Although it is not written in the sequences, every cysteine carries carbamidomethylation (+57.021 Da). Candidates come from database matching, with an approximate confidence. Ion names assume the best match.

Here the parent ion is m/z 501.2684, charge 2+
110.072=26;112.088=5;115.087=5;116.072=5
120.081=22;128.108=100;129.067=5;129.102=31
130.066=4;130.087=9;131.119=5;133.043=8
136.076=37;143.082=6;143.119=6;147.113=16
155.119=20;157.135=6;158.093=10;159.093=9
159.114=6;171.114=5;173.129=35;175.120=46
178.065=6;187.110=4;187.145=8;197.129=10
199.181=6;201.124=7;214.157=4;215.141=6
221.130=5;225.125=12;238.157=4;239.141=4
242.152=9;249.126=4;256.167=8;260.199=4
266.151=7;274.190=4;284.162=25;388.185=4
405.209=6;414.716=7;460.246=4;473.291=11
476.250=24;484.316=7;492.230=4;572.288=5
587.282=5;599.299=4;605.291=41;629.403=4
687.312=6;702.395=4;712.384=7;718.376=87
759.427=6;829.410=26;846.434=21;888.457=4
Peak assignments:
112.09 → imm R-NH3
128.11 → a1
158.09 → y1-NH3
175.12 → y1
214.16 → internal QL-CO
242.15 → internal QL
256.17 → a2
266.15 → b2-H2O
284.16 → b2
388.19 → y3-NH3
405.21 → y3
414.72 → y7-H2O++
476.25 → y4
587.28 → y5-H2O
605.29 → y5
718.38 → y6
829.41 → y7-NH3
846.43 → y7
Proposed peptide: (ac)-LQLEATER
Reliability: strong
Formula: C42H72N12O16 | Calculated mass: 1000.5189 Da | Precursor error: +3.3 ppm | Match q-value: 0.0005 | Source protein: Plectin (PLEC, Q15149) | Location: 1596-1603

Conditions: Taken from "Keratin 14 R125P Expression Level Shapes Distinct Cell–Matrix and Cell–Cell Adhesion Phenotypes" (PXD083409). Species of origin: Homo sapiens. The sample: material: integrin adhesion complexes from keratinocytes; time: 72 h culture; extract: DTBP-crosslinked integrin adhesion complex isolation, in-gel trypsin digestion. Proteins were cut into peptides with trypsin. Mass spectrometer: Q Exactive HF.